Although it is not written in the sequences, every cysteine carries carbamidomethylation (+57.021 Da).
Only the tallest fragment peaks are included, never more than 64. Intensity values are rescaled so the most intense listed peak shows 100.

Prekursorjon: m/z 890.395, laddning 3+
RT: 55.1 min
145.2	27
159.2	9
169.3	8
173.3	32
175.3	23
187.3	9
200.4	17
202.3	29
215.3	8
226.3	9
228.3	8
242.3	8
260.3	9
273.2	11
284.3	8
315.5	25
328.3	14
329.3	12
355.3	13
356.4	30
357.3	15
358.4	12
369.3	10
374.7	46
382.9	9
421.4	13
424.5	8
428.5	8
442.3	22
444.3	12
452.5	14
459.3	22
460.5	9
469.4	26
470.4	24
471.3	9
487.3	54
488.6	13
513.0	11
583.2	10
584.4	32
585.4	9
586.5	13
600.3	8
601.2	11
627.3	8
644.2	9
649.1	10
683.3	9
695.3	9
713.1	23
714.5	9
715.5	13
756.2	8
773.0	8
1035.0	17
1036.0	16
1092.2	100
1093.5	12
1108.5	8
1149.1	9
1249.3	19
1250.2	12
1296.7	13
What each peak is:
175.3,y1 +R
421.4,y3 +MD
584.4,y4 +Y
1108.5,y8
1296.7,y10 +GM
649.1,y10++
713.1,y11++ +Q
1092.2,y19++
1249.3,y22++ +SNI
173.3,b2 +TA
260.3,b3 +S
487.3,b5 +NI
715.5,b7 +ID
273.2,y2-NH3
242.3,b3-H2O
356.4,b4-H2O
469.4,b5-H2O
145.2,a2
585.4,y4 iso1
Best hit: TASNIIDVSAADSQGMEQ(+0.98)HEYMDR
Probability correct: 0.75
Other candidates: TASNIIDVSAADSQGMEQHEYMDR with an M+1 precursor (prob. 0.10)
Neutral mass: 2668.163 Da

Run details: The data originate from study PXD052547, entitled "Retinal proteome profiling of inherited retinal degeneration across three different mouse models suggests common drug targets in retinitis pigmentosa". The sample derives from Mus musculus. Sample conditions: material: retina; genotype: RhoP23H/WT heterozygous; health: retinitis pigmentosa model (autosomal dominant). The digest was prepared with trypsin. The peptide ions were fragmented by HCD; the mass spectrometer was Orbitrap Fusion Lumos. Expect fragment mass errors of up to 0.5 m/z.